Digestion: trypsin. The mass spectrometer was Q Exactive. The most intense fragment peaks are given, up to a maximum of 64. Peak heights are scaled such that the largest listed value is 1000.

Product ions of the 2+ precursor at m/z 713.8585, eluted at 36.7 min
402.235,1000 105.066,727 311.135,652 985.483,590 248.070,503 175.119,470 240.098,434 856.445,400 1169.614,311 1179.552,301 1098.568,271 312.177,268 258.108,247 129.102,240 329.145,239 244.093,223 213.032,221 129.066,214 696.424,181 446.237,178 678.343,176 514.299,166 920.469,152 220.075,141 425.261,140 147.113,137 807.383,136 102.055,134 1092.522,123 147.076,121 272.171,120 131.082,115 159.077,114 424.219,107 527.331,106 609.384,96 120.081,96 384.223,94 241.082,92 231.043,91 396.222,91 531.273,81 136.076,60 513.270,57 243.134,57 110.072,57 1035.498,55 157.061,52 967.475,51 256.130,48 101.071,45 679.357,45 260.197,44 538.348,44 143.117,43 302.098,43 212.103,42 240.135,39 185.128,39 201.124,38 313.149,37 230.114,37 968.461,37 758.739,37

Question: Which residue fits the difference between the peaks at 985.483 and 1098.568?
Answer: Delta = 113.085; match: leucine or isoleucine (L/I) (residue mass 113.084).

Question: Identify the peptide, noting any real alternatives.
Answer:
1. EQALEC[Carbamidomethyl]SALIHR (high, 99%)

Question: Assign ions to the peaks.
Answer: y1 175.119 | y2 312.177 | y3 425.261 | y4 538.348 | y5 609.384 | y6 696.424 | y7 856.445 | y8 985.483 | y9 1098.568 | y10 1169.614 | b2 258.108 | b3 329.145 | y8-H2O 967.475 | y8-NH3 968.461 | b2-H2O 240.098 | b2-NH3 241.082 | b3-H2O 311.135 | b4-H2O 424.219 | a1 102.055 | a2 230.114 | internal-SA-CO 131.082 | internal-SA 159.077 | internal-AL 185.128 | internal-LE 243.134 | Q immonium 101.071 | H immonium 110.072
Apparently also in the isolation window: SC[Carbamidomethyl]SGDLEFEPGTK/2 at m/z 713.81, with y1 147.113 | b2 248.070 | y4 402.235 | y5 531.273 | y6 678.343 | y7 807.383 | y8 920.469 | y9 1035.498 | y10 1092.522 | y11 1179.552